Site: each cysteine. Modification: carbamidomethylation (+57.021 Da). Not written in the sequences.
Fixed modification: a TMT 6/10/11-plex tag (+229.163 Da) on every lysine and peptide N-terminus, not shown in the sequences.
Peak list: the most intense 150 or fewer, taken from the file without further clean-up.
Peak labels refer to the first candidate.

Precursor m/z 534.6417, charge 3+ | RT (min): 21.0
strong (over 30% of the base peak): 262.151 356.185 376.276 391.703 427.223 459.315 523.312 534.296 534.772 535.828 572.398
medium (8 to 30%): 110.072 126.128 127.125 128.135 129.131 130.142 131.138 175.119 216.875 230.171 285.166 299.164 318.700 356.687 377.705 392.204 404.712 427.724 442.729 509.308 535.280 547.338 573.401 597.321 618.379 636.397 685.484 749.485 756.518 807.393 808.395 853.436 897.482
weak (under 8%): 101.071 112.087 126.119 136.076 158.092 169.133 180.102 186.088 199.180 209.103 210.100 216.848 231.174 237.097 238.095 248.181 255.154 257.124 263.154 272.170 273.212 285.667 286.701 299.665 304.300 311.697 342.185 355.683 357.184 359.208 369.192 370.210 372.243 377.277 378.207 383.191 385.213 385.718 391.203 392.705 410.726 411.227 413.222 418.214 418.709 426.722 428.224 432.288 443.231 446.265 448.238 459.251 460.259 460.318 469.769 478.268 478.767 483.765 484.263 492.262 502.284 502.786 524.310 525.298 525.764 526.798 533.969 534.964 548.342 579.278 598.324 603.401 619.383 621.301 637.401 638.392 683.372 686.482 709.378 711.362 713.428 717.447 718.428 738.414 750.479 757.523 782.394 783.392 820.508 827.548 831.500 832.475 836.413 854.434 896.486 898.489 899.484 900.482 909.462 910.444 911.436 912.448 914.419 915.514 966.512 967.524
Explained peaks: [(110.072, "immonium H"), (126.119, "reporter"), (126.128, "reporter"), (127.125, "reporter"), (128.135, "reporter"), (129.131, "reporter"), (130.142, "reporter"), (131.138, "reporter"), (158.092, "int. NA-CO"), (186.088, "int. NA"), (230.171, "whole tag"), (231.174, "whole tag M+1"), (257.124, "int. NAA"), (286.701, "y3-CH4SO++"), (299.164, "b3++"), (299.665, "b3++ M+1"), (318.700, "y3++"), (356.185, "b4++"), (356.687, "b4++ M+1"), (359.208, "b1"), (370.210, "int. NAAI"), (376.276, "y1"), (377.277, "y1 M+1"), (383.191, "b5-NH3++"), (391.703, "b5++"), (392.204, "b5++ M+1"), (392.705, "b5++ M+2"), (418.214, "b6-H2O++"), (418.709, "b6-NH3++"), (427.223, "b6++"), (427.724, "b6++ M+1"), (428.224, "b6++ M+2"), (459.315, "y2-CH4SO"), (460.259, "b2"), (460.318, "y2-CH4SO M+1"), (483.765, "b7++"), (484.263, "b7++ M+1"), (523.312, "y2"), (524.310, "y2 M+1"), (572.398, "y3-CH4SO"), (573.401, "y3-CH4SO M+1"), (597.321, "b3"), (598.324, "b3 M+1"), (636.397, "y3"), (637.401, "y3 M+1"), (683.372, "a4"), (685.484, "y4-CH4SO"), (686.482, "y4-CH4SO M+1"), (711.362, "b4"), (749.485, "y4"), (756.518, "y5-CH4SO"), (757.523, "y5-CH4SO M+1"), (782.394, "b5"), (783.392, "b5 M+1"), (820.508, "y5"), (836.413, "b6-NH3"), (853.436, "b6"), (854.434, "b6 M+1"), (966.512, "b7")]
Shortlist:
1. ETHNAAIIM[+15.9949]K (prob. 0.99)
Calculated mass: 1600.9013 Da
Bond coverage: 9 of 9
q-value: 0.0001
Protein: Glia maturation factor beta (Gmfb, Q63228)
Location: 26-35
Neutral mass: 1600.903 Da
Order taken from the database: none

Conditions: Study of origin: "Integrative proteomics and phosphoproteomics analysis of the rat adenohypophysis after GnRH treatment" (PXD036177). The sample material stems from Rattus norvegicus. Recorded for this sample: material: adenohypophysis; multiplexed conditions: negative control and GnRH (gonadorelin) treated. The digest was prepared with trypsin. The instrument in this experiment was Q Exactive HF; ions were fragmented by HCD.